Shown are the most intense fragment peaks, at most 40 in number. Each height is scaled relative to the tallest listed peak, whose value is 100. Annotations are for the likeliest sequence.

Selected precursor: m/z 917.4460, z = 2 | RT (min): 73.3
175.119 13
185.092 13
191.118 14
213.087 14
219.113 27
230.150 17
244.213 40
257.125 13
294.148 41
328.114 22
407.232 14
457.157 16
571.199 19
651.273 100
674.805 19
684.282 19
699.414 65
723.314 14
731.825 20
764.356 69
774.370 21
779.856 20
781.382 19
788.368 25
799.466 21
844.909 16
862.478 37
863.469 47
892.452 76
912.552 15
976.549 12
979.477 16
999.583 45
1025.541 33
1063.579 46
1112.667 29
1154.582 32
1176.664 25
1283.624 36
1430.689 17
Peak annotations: 175.12 [y1 +R]; 699.41 [y6]; 862.48 [y7 +Y]; 1025.54 [y8 +Y]; 1154.58 [y9 +E]; 1283.62 [y10 +E]; 1430.69 [y11 +F]; 219.11 [b2 +FA]; 764.36 [y12-17^2]; 191.12 [a2]; 257.13 [AAN internal]
Best match: FAANFEEYYPVNTLR, 99%
Formula: C86H120N20O25; Precursor error: +2.2 ppm; Bonds covered: 8 of 14; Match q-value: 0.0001; From protein: Alanine--tRNA ligase (EHI_198790, C4LWS5); Measured neutral mass: 1832.877 Da; Residues whose order the peaks leave open: F1-A2, A3-N4, P10-L14

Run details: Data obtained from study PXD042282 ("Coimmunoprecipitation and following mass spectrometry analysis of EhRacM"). The sample material stems from Entamoeba histolytica HM-1:IMSS. Experimental condition: strain: HM-1:IMSS; material: trophozoites; genotype: HA-EhRacM overexpression; treatment: DSP crosslinking; medium: BIS medium; extract: anti-HA co-immunoprecipitation eluate. Protease used: trypsin. Tandem mass spectra were obtained on Orbitrap Fusion Lumos.